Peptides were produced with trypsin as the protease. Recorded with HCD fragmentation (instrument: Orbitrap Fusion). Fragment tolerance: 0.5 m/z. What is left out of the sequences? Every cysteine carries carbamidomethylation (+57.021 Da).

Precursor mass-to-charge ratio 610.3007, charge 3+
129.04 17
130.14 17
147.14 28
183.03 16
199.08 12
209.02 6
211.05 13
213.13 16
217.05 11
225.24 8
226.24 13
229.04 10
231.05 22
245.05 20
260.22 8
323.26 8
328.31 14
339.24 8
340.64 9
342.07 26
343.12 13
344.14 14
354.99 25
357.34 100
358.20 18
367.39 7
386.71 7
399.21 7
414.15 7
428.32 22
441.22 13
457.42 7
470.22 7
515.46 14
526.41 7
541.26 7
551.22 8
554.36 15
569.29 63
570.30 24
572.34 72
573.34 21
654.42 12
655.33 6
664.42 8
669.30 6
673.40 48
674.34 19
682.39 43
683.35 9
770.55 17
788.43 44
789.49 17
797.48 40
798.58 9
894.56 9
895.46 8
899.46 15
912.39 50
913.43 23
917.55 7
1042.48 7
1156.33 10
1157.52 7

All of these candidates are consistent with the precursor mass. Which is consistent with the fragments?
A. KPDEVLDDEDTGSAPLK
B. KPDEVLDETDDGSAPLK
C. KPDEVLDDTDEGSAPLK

A. In terms of matched b and y ions, the counts are 19 for A, 15 for B and 16 for C.

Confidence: 0.99
Fragment annotation:
y1 147.14
y2 260.22
y3 357.34
y4 428.32
y5 515.46
y6 572.34
y7 673.40
y8 788.43
y9 917.55
b2 226.24
b4 470.22
b5 569.29
b6 682.39
b7 797.48
b7^2+ 399.21
b8 912.39
y1-H2O 129.04
y1-NH3 130.14
y3-H2O 339.24
y6-H2O 554.36
y9-H2O 899.46
b3-H2O 323.26
b5-H2O 551.22
b6-H2O 664.42
a5 541.26
a6 654.42
y3 iso1 358.20
b5 iso1 570.30
y6 iso1 573.34
y7 iso1 674.34
b6 iso1 683.35
y8 iso1 789.49
b7 iso1 798.58
b8 iso1 913.43